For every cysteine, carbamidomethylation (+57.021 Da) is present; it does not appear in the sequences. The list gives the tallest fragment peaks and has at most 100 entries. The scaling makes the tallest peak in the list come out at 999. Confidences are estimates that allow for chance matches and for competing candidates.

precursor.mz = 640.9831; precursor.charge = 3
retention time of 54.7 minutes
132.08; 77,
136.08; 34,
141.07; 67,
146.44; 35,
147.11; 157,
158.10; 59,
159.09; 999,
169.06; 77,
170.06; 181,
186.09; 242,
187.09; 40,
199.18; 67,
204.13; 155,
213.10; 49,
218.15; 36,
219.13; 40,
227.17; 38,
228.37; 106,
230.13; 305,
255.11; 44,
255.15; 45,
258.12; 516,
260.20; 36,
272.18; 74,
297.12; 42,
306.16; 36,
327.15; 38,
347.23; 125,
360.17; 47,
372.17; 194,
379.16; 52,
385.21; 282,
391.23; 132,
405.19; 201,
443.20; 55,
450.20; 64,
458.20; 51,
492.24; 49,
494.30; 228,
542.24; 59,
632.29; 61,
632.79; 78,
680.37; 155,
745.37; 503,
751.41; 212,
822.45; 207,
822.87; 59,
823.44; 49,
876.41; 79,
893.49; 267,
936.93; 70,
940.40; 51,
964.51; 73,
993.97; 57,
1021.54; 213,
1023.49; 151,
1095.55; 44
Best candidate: ANWAGSGQQGAAAAWFSIK [firm, 99%]
Molecular formula: C87H125N25O25 | Precursor mass error: -0.2 ppm | Share of listed intensity explained: 57% | Bonds covered: 13 of 18 | Protein's organism: Caulobacter vibrioides | Neutral mass: 1919.927 Da | Residues the ladder does not order: A1-N2, G5-Q9
Peak labels:
- 147.11: y1
- 159.09: imm. W
- 169.06: b2-NH3
- 186.09: b2
- 230.13: int. WA-CO
- 258.12: int. WA
- 260.20: y2
- 347.23: y3
- 372.17: b3
- 405.19: int. AWF
- 443.20: b4
- 494.30: y4
- 680.37: y5
- 751.41: y6
- 822.45: y7
- 893.49: y8
- 964.51: y9
- 1021.54: y10

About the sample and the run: Species sampled: Caulobacter vibrioides. Sample conditions: strain: NA1000 derivative; material: cells; extract: anti-FLAG co-immunoprecipitation after formaldehyde crosslinking. Peptides were generated by digestion with trypsin. Acquired on Q Exactive Plus with HCD.